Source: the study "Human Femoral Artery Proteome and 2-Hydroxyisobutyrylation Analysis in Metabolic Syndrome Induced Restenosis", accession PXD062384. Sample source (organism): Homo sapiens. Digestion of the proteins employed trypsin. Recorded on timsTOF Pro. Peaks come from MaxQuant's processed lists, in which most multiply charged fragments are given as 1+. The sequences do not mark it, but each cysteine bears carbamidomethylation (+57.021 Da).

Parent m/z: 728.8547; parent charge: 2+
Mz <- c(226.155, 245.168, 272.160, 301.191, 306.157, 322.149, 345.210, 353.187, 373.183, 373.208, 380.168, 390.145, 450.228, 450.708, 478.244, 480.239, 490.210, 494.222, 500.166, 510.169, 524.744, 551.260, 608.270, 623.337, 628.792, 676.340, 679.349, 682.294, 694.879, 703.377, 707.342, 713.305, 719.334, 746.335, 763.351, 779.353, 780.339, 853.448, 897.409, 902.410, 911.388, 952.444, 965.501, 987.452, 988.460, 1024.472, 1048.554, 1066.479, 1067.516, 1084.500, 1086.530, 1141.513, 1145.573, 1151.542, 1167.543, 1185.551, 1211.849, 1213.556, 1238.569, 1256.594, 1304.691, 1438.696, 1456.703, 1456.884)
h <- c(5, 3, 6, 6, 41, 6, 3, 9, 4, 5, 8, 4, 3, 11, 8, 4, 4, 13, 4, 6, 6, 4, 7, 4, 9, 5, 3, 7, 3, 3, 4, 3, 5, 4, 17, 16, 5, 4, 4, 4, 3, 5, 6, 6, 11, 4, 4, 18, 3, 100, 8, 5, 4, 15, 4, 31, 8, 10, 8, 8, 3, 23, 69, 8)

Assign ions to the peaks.
b3+ 272.160, y2+ 306.157, internal-PSH 322.149, a4+ 345.210, y6-H2O++ 373.183, b4+ 373.208, y7++ 450.708, y8++ 494.222, y11++ 628.792, b7-H2O+ 676.340, y6-NH3+ 746.335, y6+ 763.351, y8+ 987.452, y9-H2O+ 1066.479, y9+ 1084.500, b11+ 1151.542, y10-H2O+ 1167.543, y10+ 1185.551, y11-H2O+ 1238.569, y11+ 1256.594, precursor+ 1456.703

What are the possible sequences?
TVATPSHGVWDMR - very high

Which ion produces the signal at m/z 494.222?
Assignment for m/z 494.222: y8++, i.e. the last 8 residues (SHGVWDMR), charge 2+.

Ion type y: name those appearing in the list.
y2, y6, y7, y8, y9, y10 and y11.